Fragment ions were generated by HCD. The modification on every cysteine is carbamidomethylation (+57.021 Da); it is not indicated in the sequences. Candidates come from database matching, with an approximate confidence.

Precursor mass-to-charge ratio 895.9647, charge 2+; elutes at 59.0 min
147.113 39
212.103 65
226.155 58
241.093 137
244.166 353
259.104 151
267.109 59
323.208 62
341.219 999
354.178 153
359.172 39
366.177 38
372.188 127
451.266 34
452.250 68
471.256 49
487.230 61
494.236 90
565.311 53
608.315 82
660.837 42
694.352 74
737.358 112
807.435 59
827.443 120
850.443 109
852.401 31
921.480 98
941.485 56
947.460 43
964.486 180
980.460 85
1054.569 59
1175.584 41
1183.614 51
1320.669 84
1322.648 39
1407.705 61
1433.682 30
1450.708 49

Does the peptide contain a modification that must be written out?
Yep: carbamylation on the N-terminus.

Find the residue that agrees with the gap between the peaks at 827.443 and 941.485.
A difference of 114.042 is observed; it matches asparagine (N), residue mass 114.043.

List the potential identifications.
[Carbamyl]-AGSIVHELNPNFQPPK
Match confidence: 0.99
Competing matches: nothing close

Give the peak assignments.
  147.113 y1 +K
  244.166 y2 +P
  341.219 y3 +P
  827.443 y7
  941.485 y8 +N
  1054.569 y9 +L
  1183.614 y10 +E
  1320.669 y11 +H
  660.837 y11²⁺
  259.104 b3 +[Carbamyl]-AGS
  372.188 b4 +I
  471.256 b5 +V
  608.315 b6 +H
  737.358 b7 +E
  850.443 b8 +L
  964.486 b9 +N
  1175.584 b11 +PN
  1322.648 b12 +F
  1450.708 b13 +Q
  226.155 y2-H2O
  323.208 y3-H2O
  451.266 y4-H2O
  452.250 y4-NH3
  241.093 b3-H2O
  354.178 b4-H2O
  947.460 b9-NH3
  1433.682 b13-NH3
  212.103 internal-NP
  267.109 internal-HE
  359.172 internal-PNF
  366.177 internal-VHE
  487.230 internal-PNFQ
  494.236 internal-HELN

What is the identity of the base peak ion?
The signal at m/z 341.219 corresponds to y3, namely the last 3 residues (PPK), charge 1+.